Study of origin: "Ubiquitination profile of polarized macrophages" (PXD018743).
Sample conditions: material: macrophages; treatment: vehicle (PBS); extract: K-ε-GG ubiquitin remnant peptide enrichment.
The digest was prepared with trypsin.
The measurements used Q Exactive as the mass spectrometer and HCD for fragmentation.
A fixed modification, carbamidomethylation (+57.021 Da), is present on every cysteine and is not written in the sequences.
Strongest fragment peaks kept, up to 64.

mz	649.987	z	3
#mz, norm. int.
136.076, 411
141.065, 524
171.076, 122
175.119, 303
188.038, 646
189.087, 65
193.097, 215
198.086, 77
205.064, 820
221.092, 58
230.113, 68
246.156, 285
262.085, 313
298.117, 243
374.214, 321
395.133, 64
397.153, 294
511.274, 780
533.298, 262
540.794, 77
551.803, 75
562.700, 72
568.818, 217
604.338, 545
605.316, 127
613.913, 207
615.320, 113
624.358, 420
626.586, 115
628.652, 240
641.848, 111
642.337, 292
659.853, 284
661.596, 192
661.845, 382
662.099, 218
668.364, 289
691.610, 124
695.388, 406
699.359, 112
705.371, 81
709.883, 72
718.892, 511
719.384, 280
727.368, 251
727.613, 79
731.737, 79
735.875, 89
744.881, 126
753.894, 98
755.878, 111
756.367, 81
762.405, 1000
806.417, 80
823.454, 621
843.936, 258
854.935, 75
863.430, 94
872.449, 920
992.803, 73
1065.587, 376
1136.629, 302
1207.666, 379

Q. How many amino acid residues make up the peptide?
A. Number of residues: 17.

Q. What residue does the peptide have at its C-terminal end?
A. Arginine, symbol R.

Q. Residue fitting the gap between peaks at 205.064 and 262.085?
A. Measured gap 57.021 versus residue mass 57.021: a match to glycine (G).

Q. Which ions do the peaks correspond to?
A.
  175.12 y1
  246.16 y2
  374.21 y3
  511.27 y4
  624.36 y5
  695.39 y6
  823.45 y7
  1065.59 y8
  533.30 y8++
  1136.63 y9
  568.82 y9++
  1207.67 y10
  604.34 y10++
  668.36 y11++
  718.89 y12++
  762.41 y13++
  843.94 y14++
  872.45 y15++
  205.06 b2
  262.09 b3
  659.85 y11-NH3++
  709.88 y12-H2O++
  753.89 y13-NH3++
  141.07 b2-CH4SO
  198.09 b3-CH4SO
  628.65 precursor-CH4SO+++
  171.08 internal ST-H2O
  189.09 internal ST
  193.10 internal GY-CO
  221.09 internal GY
  230.11 internal TQ
  136.08 Imm-Y

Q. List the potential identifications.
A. GM[Oxidation]GYSTQAAK[GG]QALHQAR (secure)

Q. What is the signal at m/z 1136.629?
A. The signal at m/z 1136.629 corresponds to y9, namely the last 9 residues (AKQALHQAR), charge 1+.

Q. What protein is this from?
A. NEDD8 ultimate buster 1 (Nub1, P54729), residues 440 to 456.